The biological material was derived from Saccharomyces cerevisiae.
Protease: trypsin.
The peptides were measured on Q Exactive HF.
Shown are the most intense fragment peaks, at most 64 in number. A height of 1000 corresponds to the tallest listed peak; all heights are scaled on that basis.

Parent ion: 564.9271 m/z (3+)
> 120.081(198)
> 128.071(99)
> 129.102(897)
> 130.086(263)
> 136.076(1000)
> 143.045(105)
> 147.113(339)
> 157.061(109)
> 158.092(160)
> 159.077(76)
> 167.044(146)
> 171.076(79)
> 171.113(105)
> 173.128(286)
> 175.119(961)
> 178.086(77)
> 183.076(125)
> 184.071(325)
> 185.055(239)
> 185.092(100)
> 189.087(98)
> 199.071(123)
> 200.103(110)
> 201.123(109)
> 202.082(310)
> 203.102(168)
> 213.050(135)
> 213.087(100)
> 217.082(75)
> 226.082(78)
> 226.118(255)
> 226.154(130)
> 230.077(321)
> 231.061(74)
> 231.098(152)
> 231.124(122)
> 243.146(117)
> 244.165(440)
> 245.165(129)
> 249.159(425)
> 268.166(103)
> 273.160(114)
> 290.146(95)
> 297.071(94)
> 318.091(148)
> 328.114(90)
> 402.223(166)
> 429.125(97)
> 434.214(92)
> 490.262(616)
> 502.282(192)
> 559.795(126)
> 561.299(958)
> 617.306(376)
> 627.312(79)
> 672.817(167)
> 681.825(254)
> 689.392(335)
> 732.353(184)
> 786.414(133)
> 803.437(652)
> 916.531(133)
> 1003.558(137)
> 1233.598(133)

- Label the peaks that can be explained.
  175.119 is y1 +R | 290.146 is y2 +D | 490.262 is y4 +SI | 561.299 is y5 +A | 689.392 is y6 +K | 803.437 is y7 +N | 402.223 is y7(2+) | 916.531 is y8 +I | 1003.558 is y9 +S | 502.282 is y9(2+) | 559.795 is y10(2+) +D | 1233.598 is y11 +D | 617.306 is y11(2+) | 681.825 is y12(2+) +E | 732.353 is y13(2+) +T | 230.077 is b2 +ND | 158.092 is y1-NH3 | 786.414 is y7-NH3 | 672.817 is y12-H2O(2+) | 213.050 is b2-NH3 | 202.082 is a2 | 159.077 is int. AS | 173.128 is int. SI-CO | 189.087 is int. DT-CO | 199.071 is int. DT-H2O | 201.123 is int. SI | 203.102 is int. TE-CO | 213.087 is int. TE-H2O | 217.082 is int. DT | 231.061 is int. DD | 231.098 is int. TE | 243.146 is int. NK | 318.091 is int. DDS

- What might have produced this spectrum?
  NDTEDDSINKASIDR, almost certain

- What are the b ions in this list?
  b2.

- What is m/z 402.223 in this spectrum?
  The peak at m/z 402.223 is the ion y7(2+), which here means the last 7 residues (NKASIDR), charge 2+.

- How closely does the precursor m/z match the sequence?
  theoretical_mz=564.9272; error=-0.2 ppm.